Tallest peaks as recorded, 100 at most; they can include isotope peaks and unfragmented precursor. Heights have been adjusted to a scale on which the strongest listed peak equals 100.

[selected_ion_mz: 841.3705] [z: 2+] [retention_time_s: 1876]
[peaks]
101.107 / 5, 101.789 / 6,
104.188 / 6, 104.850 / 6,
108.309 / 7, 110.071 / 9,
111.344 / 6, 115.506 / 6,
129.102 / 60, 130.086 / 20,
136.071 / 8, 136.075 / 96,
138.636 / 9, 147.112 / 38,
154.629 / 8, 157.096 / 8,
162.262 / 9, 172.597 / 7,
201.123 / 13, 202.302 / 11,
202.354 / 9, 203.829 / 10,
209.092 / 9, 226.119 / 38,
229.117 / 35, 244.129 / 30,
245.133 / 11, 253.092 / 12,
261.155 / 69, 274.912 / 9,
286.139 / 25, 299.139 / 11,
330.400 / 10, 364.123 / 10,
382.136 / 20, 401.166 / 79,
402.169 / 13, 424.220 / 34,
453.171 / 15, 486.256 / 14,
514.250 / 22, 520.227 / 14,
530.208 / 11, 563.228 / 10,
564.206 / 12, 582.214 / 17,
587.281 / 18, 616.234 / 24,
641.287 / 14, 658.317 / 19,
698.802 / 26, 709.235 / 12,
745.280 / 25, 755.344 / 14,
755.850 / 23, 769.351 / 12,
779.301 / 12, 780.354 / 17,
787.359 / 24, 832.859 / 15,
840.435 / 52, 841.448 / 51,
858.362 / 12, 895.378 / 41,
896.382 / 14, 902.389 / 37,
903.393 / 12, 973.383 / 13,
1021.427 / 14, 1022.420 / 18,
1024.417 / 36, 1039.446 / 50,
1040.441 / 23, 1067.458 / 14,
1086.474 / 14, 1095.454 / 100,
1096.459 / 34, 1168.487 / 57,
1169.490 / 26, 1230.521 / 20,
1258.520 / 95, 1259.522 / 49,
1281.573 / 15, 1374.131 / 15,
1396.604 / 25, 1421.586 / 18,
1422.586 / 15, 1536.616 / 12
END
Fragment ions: 147.112 -> y(1) | 261.155 -> y(2) | 424.220 -> y(3) | 587.281 -> y(4) | 658.317 -> y(5) | 787.359 -> y(6) | 902.389 -> y(7) | 1039.446 -> y(8) | 520.227 -> y(8)^2+ | 1168.487 -> y(9) | 1281.573 -> y(10) | 641.287 -> y(10)^2+ | 1396.604 -> y(11) | 698.802 -> y(11)^2+ | 755.344 -> y(12)^2+ | 286.139 -> b(3) | 401.166 -> b(4) | 514.250 -> b(5) | 780.354 -> b(7) | 895.378 -> b(8) | 1024.417 -> b(9) | 1095.454 -> b(10) | 1258.520 -> b(11) | 1421.586 -> b(12) | 129.102 -> y(1)-18 | 130.086 -> y(1)-17 | 244.129 -> y(2)-17 | 769.351 -> y(6)-18 | 1021.427 -> y(8)-18 | 1022.420 -> y(8)-17 | 486.256 -> a(5) | 1067.458 -> a(10) | 1230.521 -> a(11) | 832.859 -> precursor-17^2+ | 201.123 -> DI-28 internal | 229.117 -> DI internal | 253.092 -> HD internal | 364.123 -> EHD-18 internal | 382.136 -> EHD internal | 453.171 -> HDEA internal | 101.107 -> immonium K | 110.071 -> immonium H | 136.075 -> immonium Y | 245.133 -> y(2)-17 M+1 | 402.169 -> b(4) M+1 | 755.850 -> y(12)^2+ M+1 | 896.382 -> b(8) M+1 | 903.393 -> y(7) M+1 | 1040.441 -> y(8) M+1 | 1096.459 -> b(10) M+1 | 1169.490 -> y(9) M+1 | 1259.522 -> b(11) M+1 | 1422.586 -> b(12) M+1
Peptide matches:
- GDIDIEHDEAYYNK | 0.99
Explained intensity: 76%; Backbone bonds with an ion: 12 of 13; Observed mass: 1680.726 Da; Order not fixed by the main ion series: G1-D2

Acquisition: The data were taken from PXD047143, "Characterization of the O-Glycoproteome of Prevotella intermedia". The sample was taken from Prevotella intermedia ATCC 25611 = DSM 20706. Conditions of this sample: strain: ATCC 25611. enzyme=trypsin. Mass spectrometer: Orbitrap Fusion Lumos.